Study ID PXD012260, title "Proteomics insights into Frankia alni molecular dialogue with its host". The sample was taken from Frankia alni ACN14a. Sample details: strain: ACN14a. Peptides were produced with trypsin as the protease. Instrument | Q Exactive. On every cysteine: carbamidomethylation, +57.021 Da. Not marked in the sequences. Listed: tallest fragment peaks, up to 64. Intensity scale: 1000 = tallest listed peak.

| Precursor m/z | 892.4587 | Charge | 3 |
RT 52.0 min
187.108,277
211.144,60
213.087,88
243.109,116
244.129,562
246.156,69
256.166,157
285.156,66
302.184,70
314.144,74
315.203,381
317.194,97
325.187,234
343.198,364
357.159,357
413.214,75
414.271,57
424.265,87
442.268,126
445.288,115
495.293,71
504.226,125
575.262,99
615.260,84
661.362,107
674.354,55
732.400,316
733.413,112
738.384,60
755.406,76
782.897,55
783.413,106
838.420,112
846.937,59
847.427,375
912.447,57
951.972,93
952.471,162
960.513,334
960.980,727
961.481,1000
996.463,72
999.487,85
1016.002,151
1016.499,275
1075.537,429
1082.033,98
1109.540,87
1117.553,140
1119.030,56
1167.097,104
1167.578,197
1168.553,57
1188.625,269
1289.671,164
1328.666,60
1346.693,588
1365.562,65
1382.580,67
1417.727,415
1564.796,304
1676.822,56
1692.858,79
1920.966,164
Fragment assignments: y2 at 246.156 | y3 at 317.194 | y4 at 445.288 | y6 at 661.362 | y7 at 732.400 | y8 at 847.427 | y9 at 960.513 | y10 at 1075.537 | y11 at 1188.625 | y12 at 1289.671 | y13 at 1346.693 | y14 at 1417.727 | y15 at 1564.796 | y15²⁺ at 782.897 | y16 at 1692.858 | y16²⁺ at 846.937 | y17²⁺ at 912.447 | y18 at 1920.966 | y18²⁺ at 960.980 | y20²⁺ at 1082.033 | y21²⁺ at 1117.553 | b2 at 187.108 | b3 at 244.129 | b4 at 343.198 | b5 at 442.268 | b8 at 755.406 | y16-NH3²⁺ at 838.420 | y18-H2O²⁺ at 951.972 | y18-NH3²⁺ at 952.471 | y19-H2O²⁺ at 1016.002 | y19-NH3²⁺ at 1016.499 | b4-H2O at 325.187 | b6-H2O at 495.293 | b8-NH3 at 738.384 | a4 at 315.203 | a5 at 414.271 | NQ internal at 243.109 | VGV internal at 256.166 | VAN internal at 285.156 | ANQ internal at 314.144 | QPM internal at 357.159 | VANQ internal at 413.214 | PMQF internal at 504.226 | PMQFA internal at 575.262 | y18²⁺ 13C at 961.481
Sequence: SVGVVANQPMQFAGTLDIDASEKAAR - 90%
Modifications: none; Elemental formula: C114H187N33O39S; Precursor error: +5.9 ppm; Bond coverage: 21 of 25; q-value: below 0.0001; Neutral mass: 2674.354 Da